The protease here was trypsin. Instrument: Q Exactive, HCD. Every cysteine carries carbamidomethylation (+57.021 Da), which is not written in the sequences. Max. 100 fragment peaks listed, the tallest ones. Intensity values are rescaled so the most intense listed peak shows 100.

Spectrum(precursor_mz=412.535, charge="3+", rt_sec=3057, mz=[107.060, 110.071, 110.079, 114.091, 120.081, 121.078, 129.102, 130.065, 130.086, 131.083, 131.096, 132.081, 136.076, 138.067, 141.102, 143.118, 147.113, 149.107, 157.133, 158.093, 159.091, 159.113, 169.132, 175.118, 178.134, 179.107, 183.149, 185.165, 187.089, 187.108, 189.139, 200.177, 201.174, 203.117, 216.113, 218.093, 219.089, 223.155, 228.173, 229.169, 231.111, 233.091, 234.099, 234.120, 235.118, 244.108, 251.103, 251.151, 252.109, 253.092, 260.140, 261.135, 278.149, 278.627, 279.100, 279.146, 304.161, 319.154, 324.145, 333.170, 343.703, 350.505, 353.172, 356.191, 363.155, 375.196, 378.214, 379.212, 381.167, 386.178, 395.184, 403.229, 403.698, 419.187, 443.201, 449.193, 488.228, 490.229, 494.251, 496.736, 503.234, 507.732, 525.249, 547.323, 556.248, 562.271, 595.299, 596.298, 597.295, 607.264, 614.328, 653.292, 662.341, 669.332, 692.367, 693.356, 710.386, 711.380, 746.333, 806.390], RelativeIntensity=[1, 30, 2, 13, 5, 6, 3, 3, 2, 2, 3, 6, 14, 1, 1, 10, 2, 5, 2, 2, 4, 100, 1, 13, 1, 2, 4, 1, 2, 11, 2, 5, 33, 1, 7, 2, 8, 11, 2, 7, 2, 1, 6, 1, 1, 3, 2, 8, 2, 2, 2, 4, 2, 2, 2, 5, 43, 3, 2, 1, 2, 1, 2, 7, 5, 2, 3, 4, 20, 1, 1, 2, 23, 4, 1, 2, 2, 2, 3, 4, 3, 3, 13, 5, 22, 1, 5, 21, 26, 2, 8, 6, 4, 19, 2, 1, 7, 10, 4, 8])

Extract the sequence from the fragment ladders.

The precursor m/z of 412.535 at charge 3+ translates to a neutral mass of 1234.583 Da.

From a start of water plus a proton (19.018), the y ions read from the C-terminal end:
y1 175.118: +156.100 = R
y2 304.161: +129.043 = E
y3 419.187: +115.026 = D
y4 556.248: +137.061 = H
y5 669.332: +113.084 = L/I
y6 806.390: +137.058 = H
Step from the final y ion to the whole peptide (MH+): 429.20 = a stretch of undetermined residues

The steps fix <gap 429.20>HLHDER, where a mass stands for residues that they leave open. L is written for L/I.

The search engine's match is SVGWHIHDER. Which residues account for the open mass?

429.20: SVGW, 429.201 by calculation
The peptide's calculated mass is 1234.584 Da.

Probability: 99%
Interpreted peaks: 175.12 -> y1+ | 304.16 -> y2+ | 419.19 -> y3+ | 556.25 -> y4+ | 278.63 -> y4++ | 669.33 -> y5+ | 806.39 -> y6+ | 403.70 -> y6++ | 496.74 -> y7++ | 525.25 -> y8++ | 187.11 -> b2+ | 158.09 -> y1-NH3+ | 395.18 -> y6-NH3++ | 488.23 -> y7-NH3++ | 662.34 -> b6-H2O+ | 159.11 -> a2+ | 216.11 -> internal-GW-CO | 223.16 -> internal-HI-CO | 244.11 -> internal-GW | 251.15 -> internal-HI | 253.09 -> internal-HD | 324.15 -> internal-WH | 381.17 -> internal-GWH | 494.25 -> internal-GWHI | 503.23 -> internal-HIHD | 110.07 -> Imm-H | 159.09 -> Imm-W